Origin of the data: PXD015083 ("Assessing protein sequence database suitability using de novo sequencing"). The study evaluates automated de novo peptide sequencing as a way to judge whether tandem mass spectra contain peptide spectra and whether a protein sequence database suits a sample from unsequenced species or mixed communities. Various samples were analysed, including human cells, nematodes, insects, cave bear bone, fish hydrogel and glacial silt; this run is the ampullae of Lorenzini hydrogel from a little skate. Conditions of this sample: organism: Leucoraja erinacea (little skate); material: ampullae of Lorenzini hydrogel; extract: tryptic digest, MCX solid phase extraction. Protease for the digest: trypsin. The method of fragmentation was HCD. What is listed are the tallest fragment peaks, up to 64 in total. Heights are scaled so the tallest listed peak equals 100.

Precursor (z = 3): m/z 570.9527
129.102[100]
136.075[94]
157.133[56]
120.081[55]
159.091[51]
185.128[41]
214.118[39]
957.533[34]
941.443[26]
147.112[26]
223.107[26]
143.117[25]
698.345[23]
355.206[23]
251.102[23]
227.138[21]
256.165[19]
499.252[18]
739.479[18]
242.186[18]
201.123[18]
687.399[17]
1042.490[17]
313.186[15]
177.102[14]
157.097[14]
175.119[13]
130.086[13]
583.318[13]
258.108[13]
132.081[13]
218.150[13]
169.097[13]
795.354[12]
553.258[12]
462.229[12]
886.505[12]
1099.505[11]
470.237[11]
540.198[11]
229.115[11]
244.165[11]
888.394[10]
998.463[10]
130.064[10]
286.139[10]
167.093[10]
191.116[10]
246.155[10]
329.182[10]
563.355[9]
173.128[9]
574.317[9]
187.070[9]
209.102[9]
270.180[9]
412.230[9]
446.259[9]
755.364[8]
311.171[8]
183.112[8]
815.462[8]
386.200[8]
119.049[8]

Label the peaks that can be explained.
m/z 129.102: a1
m/z 159.091: imm. W
m/z 214.118: b2
m/z 941.443: y8
m/z 147.112: y1
m/z 698.345: y6
m/z 355.206: y3
m/z 499.252: b5
m/z 201.123: y2-17
m/z 1042.490: y9
m/z 313.186: b3
m/z 157.097: b1
m/z 130.086: y1-17
m/z 583.318: y5
m/z 258.108: internal EGA
m/z 218.150: y2
m/z 470.237: y4
m/z 286.139: internal GVE
m/z 329.182: internal GAVT

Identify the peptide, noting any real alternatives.
[+57.0215]-VGVEGAVTGWDLDHAK [strong, 90%]

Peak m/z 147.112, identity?
The ion at m/z 147.112 is y1, corresponding to the last residue (K), charge 1+.

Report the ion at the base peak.
Peak m/z 129.102 -> a1: the first residue (V), charge 1+, minus CO.